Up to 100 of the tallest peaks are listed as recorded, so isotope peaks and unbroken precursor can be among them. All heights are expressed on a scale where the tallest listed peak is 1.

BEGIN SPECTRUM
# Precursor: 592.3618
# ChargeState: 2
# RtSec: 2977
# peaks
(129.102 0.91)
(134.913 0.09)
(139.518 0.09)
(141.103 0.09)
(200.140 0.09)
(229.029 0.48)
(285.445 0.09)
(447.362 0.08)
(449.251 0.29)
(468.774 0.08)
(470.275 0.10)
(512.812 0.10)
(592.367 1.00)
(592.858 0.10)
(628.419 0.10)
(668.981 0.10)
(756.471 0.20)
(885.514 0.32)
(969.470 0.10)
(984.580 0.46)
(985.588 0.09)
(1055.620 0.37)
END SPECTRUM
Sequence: KAVEQIRNIL, 99%
PTMs: none | Chemical formula: C52H94N16O15 | Monoisotopic mass: 1182.7085 Da | Share of listed intensity explained: 33% | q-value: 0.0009 | From protein: Splicing factor 1 (SF1, Q15637) | Location: 217-226 | Order not fixed by the main ion series: I6-N8
Fragment assignments: 200.140 [b2]; 470.275 [b8++]; 628.419 [y5]; 756.471 [y6]; 885.514 [y7]; 984.580 [y8]; 985.588 [y8 13C]; 1055.620 [y9]

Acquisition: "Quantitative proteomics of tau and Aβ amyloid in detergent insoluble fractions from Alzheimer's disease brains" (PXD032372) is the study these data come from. The sample was obtained from Homo sapiens. Recorded for this sample: material: frontal cortex; clinical group: Alzheimer's disease. Protein digestion was performed with Lys-N. Acquisition: HCD on Orbitrap Eclipse.